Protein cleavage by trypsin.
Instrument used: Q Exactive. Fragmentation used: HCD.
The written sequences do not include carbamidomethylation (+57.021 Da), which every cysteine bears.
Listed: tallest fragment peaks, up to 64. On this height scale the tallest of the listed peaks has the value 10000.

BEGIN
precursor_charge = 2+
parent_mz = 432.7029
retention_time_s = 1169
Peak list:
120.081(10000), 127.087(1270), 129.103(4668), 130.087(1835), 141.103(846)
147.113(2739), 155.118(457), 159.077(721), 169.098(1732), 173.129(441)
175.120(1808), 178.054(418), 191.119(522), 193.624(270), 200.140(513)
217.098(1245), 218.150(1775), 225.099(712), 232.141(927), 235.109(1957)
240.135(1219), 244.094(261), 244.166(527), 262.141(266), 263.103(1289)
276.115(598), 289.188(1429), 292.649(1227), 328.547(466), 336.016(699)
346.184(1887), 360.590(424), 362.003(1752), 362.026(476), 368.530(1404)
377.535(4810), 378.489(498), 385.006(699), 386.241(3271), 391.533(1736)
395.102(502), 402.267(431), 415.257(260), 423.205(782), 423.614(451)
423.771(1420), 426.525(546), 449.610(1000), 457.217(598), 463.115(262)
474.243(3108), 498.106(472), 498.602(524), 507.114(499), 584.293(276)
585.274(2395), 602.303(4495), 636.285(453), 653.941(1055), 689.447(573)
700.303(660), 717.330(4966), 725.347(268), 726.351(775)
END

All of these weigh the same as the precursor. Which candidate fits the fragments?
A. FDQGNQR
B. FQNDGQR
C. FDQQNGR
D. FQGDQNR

C. b and y ions that find a matching peak: 5 for A, 2 for B, 7 for C and 2 for D.

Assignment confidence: secure, 99%
Marked peaks: y1 +R at 175.120, y2 +G at 232.141, y3 +N at 346.184, y4 +Q at 474.243, y5 +Q at 602.303, y6 +D at 717.330, b2 +FD at 263.103, y4-NH3 at 457.217, y5-NH3 at 585.274, y6-NH3 at 700.303, a2 at 235.109, immonium F at 120.081